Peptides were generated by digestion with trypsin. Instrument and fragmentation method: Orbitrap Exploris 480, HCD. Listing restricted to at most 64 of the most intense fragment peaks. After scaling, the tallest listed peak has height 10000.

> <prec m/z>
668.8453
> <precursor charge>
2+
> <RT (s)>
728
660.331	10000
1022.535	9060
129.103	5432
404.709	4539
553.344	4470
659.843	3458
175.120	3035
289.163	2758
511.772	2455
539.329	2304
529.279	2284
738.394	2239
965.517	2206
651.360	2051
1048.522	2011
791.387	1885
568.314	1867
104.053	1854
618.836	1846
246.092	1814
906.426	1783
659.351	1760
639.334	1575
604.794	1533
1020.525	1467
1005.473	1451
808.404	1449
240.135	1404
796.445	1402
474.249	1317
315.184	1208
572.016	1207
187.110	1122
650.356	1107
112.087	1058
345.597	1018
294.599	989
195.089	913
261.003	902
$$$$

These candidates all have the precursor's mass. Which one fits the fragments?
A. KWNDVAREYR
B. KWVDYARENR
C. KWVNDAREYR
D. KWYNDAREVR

The answer is B. Counting the matched b and y ions gives 3 for A, 8 for B, 3 for C and 3 for D.

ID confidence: 0.99
Peaks accounted for:
660.331 → parent-NH3++
404.709 → y6++
659.843 → parent-H2O++
175.120 → y1+
289.163 → y2+
529.279 → b4+
1048.522 → b8+
791.387 → y6-NH3+
604.794 → y9++
1020.525 → a8+
1005.473 → y8-NH3+
808.404 → y6+
315.184 → b2+
112.087 → imm. R-NH3